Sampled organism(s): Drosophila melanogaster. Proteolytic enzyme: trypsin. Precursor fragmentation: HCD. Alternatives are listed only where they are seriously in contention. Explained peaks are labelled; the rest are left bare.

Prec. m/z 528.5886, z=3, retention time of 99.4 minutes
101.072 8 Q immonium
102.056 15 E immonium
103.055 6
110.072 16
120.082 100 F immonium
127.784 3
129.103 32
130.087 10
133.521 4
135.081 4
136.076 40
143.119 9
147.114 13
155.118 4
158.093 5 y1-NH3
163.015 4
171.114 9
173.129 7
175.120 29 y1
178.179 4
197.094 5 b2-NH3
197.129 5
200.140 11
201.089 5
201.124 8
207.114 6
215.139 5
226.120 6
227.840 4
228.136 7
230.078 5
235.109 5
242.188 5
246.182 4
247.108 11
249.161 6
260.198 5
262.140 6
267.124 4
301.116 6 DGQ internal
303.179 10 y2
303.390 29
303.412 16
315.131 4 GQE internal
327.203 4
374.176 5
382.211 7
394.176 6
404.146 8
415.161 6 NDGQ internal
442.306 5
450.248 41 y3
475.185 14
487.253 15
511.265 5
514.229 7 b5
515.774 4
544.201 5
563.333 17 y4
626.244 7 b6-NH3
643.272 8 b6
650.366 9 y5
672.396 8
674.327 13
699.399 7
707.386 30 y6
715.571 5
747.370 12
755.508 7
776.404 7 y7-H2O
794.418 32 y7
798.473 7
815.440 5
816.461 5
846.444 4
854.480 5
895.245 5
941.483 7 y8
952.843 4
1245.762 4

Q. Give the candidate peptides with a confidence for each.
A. {"VNDGQEFSGSIFQR": "99%"}